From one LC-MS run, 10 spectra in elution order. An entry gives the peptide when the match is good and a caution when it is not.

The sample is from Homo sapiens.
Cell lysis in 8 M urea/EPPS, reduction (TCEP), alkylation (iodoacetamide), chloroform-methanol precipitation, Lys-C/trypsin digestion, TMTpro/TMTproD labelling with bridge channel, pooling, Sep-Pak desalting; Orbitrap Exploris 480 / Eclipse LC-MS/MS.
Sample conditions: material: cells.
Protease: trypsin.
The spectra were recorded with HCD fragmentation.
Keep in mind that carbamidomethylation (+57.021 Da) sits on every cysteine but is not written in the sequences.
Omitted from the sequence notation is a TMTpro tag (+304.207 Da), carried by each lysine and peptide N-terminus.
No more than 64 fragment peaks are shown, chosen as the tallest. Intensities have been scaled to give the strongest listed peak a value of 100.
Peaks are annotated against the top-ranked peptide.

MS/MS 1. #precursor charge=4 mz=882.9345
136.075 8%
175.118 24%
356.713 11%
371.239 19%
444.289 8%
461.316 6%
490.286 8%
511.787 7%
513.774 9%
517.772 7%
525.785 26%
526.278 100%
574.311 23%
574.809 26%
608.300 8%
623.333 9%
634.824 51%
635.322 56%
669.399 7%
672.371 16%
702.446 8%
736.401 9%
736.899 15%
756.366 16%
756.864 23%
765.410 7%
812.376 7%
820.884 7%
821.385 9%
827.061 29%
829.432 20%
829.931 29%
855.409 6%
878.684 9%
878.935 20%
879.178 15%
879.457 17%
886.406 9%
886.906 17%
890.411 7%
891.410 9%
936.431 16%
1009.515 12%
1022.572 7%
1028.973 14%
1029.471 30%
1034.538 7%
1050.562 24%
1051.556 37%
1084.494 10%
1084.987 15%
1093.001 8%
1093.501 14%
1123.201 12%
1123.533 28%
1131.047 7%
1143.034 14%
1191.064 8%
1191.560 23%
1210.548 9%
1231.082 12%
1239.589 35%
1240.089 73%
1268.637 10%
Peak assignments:
- y1 +R, 175.118
- y3 +PV, 371.239
- y6^2 +QGR, 356.713
- y10^2, 513.774
- y12 +NQ, 1268.637
- y12^2, 634.824
- y15^2 +GAD, 756.366
- y16^2 +E, 820.884
- y17^2 +M, 886.406
- y20^2 +GEV, 1028.973
- y21^2 +Q, 1093.001
- y23^2 +PV, 1191.064
- y24^2 +P, 1239.589
- b1 +R, 461.316
- b6, 1051.556
- b6^2, 526.278
- b7^2 +P, 574.809
- b8^2 +P, 623.333
- b10^2 +VQ, 736.899
- b11^2 +G, 765.410
- b12^2 +E, 829.931
- b13^2 +V, 879.457
- b15^2 +ME, 1009.515
- b18^2 +GAD, 1131.047
- y16-17^2, 812.376
- y21-17^2, 1084.494
- y24-17^2, 1231.082
- b3-17, 669.399
- b6-17^2, 517.772
- p-17^4, 878.684
- int(PPVQGE), 608.300
- Y immonium, 136.075
- y12^2 iso1, 635.322
- y15^2 iso1, 756.864
- y16^2 iso1, 821.385
- p-17^4 iso1, 878.935
- p-17^4 iso2, 879.178
- y17^2 iso1, 886.906
- y20^2 iso1, 1029.471
- y21-17^2 iso1, 1084.987
- y21^2 iso1, 1093.501
- y24^2 iso1, 1240.089
Best match: RPQYSN(+0.98)PPVQGEVMEGADNQGAGEQGRPVR
Estimated probability: 0.75
Close rivals: RPQYSNPPVQ(+0.98)GEVMEGADNQGAGEQGRPVR, probability 0.10; something unlisted, probability 0.15
The peaks do not settle the modification site.
Observed mass: 3527.709 Da

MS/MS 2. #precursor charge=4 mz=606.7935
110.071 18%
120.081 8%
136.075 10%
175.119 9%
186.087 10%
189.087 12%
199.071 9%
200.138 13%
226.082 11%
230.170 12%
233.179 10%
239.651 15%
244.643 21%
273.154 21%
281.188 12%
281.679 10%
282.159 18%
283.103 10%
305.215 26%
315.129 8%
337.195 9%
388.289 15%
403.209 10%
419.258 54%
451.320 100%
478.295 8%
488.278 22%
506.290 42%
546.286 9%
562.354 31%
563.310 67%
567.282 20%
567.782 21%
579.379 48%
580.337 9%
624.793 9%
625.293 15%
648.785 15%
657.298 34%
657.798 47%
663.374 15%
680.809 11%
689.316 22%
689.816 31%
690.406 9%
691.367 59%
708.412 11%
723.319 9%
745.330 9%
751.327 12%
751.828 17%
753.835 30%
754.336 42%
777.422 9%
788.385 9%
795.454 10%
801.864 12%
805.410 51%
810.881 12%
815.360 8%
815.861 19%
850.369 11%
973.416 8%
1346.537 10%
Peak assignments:
- y1 +K, 451.320
- y2 +Q, 579.379
- y4 +SE, 795.454
- y8^2, 624.793
- y9^2 +E, 689.316
- y10^2 +E, 753.835
- b1 +N, 419.258
- b2 +S, 506.290
- b3 +G, 563.310
- b4 +Q, 691.367
- b5 +N, 805.410
- y2-17, 562.354
- y2-17^2, 281.679
- y3-18, 690.406
- y9-17^2, 680.809
- y10-17^2, 745.330
- y11-17^2, 801.864
- b2-18, 488.278
- b3-17, 546.286
- b5-17, 788.385
- a2, 478.295
- a4, 663.374
- a5, 777.422
- int(GQ), 186.087
- whole tag, 305.215
- y9^2 iso1, 689.816
- y10^2 iso1, 754.336
Best match: NSGQNLEEDMGQSEQK and a sodium ion in place of a proton (+21.982 Da), position not fixed by the fragments
Estimated probability: 0.90
Observed mass: 2423.145 Da

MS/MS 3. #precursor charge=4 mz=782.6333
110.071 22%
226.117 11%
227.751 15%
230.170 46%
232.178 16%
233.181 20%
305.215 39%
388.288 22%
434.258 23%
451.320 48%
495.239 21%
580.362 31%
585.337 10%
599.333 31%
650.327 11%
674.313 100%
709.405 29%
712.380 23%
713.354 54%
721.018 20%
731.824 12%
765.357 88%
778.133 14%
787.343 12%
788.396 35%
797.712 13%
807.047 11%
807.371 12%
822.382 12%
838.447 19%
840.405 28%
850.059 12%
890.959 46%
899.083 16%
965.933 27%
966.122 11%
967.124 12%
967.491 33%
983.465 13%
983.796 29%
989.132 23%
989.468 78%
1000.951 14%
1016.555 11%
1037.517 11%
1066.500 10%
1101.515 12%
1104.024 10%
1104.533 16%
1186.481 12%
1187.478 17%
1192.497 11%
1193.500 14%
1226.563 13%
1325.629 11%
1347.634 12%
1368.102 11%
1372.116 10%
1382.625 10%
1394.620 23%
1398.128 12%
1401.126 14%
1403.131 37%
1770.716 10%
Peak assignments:
- y1 +K, 451.320
- y2 +E, 580.362
- y3 +E, 709.405
- y4 +E, 838.447
- y5 +E(+21.98), 989.468
- y5^2, 495.239
- y9^2, 674.313
- y10^2 +D, 731.824
- y14^2, 965.933
- y15^3 +K, 788.396
- b1 +E, 434.258
- b3 +SE, 650.327
- b4 +D, 765.357
- b5^2 +K, 599.333
- b7^2 +PE, 712.380
- b10^2 +IED, 890.959
- y11-18^2, 787.343
- p-18^4, 778.133
- whole tag, 305.215
Best match: ESEDKPEIEDVGSDEEEEK with a sodium ion in place of a proton (+21.982 Da); the site is not settled
Estimated probability: 0.90
Observed mass: 3126.504 Da

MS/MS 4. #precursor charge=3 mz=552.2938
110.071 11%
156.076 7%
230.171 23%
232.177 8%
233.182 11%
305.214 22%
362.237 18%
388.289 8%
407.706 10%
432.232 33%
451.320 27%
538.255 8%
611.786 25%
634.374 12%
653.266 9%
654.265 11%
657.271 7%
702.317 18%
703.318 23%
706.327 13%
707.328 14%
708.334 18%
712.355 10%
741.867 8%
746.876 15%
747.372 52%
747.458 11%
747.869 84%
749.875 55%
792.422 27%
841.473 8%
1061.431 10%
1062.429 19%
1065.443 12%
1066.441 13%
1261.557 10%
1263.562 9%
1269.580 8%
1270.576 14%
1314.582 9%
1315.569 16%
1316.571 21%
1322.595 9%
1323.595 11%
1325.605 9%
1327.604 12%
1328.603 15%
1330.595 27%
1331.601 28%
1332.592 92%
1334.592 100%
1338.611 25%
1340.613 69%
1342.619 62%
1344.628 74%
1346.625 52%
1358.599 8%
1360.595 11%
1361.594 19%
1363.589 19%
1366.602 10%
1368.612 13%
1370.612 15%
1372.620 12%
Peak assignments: nothing assigned
Best match: none found
Observed mass: 1653.860 Da

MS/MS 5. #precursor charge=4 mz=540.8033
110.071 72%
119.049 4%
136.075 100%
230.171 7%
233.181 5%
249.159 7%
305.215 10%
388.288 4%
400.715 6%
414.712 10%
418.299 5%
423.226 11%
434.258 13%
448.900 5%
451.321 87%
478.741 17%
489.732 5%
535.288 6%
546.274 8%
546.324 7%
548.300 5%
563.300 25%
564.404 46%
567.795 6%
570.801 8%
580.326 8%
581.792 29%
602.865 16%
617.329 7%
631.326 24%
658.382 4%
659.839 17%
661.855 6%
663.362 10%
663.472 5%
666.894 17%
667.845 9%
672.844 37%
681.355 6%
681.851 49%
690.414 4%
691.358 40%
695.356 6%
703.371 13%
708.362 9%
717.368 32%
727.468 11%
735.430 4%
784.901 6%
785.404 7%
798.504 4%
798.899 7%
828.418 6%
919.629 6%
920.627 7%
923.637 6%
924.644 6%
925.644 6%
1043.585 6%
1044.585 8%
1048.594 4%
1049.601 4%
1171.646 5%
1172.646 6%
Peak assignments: nothing assigned
Best match: unassigned
Observed mass: 2159.184 Da

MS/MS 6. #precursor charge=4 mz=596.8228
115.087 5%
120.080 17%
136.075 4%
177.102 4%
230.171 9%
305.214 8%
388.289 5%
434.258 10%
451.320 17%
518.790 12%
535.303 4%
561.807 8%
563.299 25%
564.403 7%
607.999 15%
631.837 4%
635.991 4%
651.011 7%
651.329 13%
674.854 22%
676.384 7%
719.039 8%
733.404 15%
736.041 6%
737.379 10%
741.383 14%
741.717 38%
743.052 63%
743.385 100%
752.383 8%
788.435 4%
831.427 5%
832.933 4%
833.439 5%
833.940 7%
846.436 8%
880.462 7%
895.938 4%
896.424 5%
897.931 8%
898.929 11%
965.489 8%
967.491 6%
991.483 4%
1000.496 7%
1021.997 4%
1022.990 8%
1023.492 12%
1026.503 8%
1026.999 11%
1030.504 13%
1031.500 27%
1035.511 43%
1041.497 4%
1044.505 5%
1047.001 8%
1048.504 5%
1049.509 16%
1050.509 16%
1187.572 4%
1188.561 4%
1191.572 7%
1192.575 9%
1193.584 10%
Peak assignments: nothing assigned
Best match: no peptide assigned
Observed mass: 2383.262 Da

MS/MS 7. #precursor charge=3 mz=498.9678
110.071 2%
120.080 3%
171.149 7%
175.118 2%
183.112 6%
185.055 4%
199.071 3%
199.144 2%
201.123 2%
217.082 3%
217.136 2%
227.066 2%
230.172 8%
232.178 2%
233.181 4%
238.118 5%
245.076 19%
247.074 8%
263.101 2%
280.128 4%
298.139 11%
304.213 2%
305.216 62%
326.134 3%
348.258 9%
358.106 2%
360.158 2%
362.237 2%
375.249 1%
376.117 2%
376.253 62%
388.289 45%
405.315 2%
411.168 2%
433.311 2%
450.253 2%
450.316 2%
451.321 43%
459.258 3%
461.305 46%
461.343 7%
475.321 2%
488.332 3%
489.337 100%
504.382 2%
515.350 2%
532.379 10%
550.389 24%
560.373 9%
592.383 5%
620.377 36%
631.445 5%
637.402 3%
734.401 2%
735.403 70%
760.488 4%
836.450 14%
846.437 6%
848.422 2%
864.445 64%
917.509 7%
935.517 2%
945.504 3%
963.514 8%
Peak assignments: nothing assigned
Best match: no confident match
Observed mass: 1493.882 Da

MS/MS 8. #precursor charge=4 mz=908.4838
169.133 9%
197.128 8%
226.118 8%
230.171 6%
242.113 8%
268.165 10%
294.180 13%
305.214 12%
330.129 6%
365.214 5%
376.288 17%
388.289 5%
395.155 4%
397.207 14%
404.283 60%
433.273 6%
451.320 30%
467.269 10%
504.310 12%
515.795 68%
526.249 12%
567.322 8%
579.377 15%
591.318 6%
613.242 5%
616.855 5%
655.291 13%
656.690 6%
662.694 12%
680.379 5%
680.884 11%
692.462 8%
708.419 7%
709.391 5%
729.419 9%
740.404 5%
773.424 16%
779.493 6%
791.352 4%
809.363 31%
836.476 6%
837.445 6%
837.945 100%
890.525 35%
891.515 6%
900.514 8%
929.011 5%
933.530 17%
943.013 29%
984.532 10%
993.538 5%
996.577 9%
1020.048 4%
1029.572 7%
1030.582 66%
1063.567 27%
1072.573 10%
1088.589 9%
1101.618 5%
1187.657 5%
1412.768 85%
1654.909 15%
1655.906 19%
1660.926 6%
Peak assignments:
- y1 +K, 451.320
- y2 +Q, 579.377
- y3 +E, 708.419
- y4 +Q, 836.476
- y5 +P, 933.530
- y5^2, 467.269
- y6 +P, 1030.582
- y6^2, 515.795
- y7 +A, 1101.618
- b1 +Q, 433.273
- b2 +A, 504.310
- b4 +PQ, 729.419
- b7 +PAV, 996.577
- b8^2 +H, 567.322
- b9^2 +V, 616.855
- b10^2 +Q, 680.884
- b11^2 +G, 709.391
- b12^2 +Q, 773.424
- b13^2 +E, 837.945
- b15^2 +PL, 943.013
- b16^2 +T, 993.538
- b18^2 +AS, 1072.573
- b16-18^2, 984.532
- b17-18^2, 1020.048
- b18-18^2, 1063.567
- int(PQ), 226.118
- int(PAV), 268.165
- whole tag, 305.214
Best match: QAPQPAVHVQGQEPLTASMLAAAPPQEQK
Estimated probability: 0.90
Modifications: only the fixed ones | Observed mass: 3629.906 Da | Peptide ends: one end was not made by the enzyme | Residues the ladder does not order: P3-Q4, P5-V7, P14-L15, A17-S18, M19-A22

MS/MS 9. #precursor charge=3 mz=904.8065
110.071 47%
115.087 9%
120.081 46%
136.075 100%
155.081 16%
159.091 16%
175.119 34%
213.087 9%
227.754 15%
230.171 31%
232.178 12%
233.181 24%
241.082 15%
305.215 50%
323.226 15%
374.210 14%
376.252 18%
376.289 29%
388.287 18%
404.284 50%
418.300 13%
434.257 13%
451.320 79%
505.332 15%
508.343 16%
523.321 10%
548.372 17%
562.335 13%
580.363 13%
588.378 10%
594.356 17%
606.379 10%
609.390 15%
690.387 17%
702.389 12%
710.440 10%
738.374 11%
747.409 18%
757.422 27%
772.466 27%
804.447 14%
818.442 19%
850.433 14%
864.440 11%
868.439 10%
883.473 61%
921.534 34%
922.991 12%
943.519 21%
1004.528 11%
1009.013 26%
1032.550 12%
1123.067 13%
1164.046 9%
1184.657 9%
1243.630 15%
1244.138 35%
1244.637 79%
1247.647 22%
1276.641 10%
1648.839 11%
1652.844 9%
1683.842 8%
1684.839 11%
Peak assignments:
- y1 +K, 451.320
- y2 +G, 508.343
- y3 +T, 609.390
- y4 +T, 710.440
- y6 +PN, 921.534
- y14^2, 922.991
- b1 +V, 404.284
- b2 +T, 505.332
- b3 +T, 606.379
- b5 +M(+15.99)D, 868.439
- b5-64, 804.447
- b5-18, 850.433
- b7-64, 1004.528
- a1, 376.289
- p-64^3, 883.473
- F immonium, 120.081
- whole tag, 305.215
Best match: VTTM(+15.99)DAELEFAIQPNTTGK with a sodium ion in place of a proton (+21.982 Da) (unlocalised)
Estimated probability: 0.90
Observed mass: 2711.398 Da

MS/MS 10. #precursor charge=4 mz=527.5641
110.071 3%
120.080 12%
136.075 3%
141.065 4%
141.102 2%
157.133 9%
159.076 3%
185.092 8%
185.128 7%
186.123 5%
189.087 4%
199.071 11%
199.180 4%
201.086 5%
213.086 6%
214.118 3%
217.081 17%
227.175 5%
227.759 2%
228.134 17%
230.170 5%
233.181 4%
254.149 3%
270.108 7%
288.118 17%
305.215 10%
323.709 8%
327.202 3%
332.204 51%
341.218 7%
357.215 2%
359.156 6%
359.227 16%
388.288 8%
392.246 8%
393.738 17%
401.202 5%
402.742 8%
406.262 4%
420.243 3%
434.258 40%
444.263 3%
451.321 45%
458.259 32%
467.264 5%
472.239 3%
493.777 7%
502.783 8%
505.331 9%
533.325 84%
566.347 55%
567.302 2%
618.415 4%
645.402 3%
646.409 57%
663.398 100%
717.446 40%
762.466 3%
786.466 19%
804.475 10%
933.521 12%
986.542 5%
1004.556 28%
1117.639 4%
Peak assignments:
- y1 +K, 451.321
- y2 +D, 566.347
- y3 +P, 663.398
- y3^2, 332.204
- y4 +V, 762.466
- b1 +E, 434.258
- b2 +V, 533.325
- b3 +L, 646.409
- b4 +A, 717.446
- b5 +S, 804.475
- b6 +E, 933.521
- b7 +A, 1004.556
- b8 +I, 1117.639
- b5-18, 786.466
- b7-18, 986.542
- a1, 406.262
- a2, 505.331
- a3, 618.415
- int(AS-18), 141.065
- int(LA-28), 157.133
- int(AS), 159.076
- int(PD-28), 185.092
- int(LA), 185.128
- int(NV-28), 186.123
- int(SE-28), 189.087
- int(SE-18), 199.071
- int(IL-28), 199.180
- int(EA), 201.086
- int(PD), 213.086
- int(NV), 214.118
- int(SE), 217.081
- int(IL), 227.175
- int(LN), 228.134
- int(ASE-18), 270.108
- int(ASE), 288.118
- int(LNV), 327.202
- int(ILN), 341.218
- int(ASEA), 359.156
- int(LASE), 401.202
- whole tag, 305.215
Best match: EVLASEAILNVPDK isolated at M+1
Estimated probability: 0.99
Modifications: only the fixed ones | Observed mass: 2106.227 Da (M+1 peak) | Residues the ladder does not order: L9-N10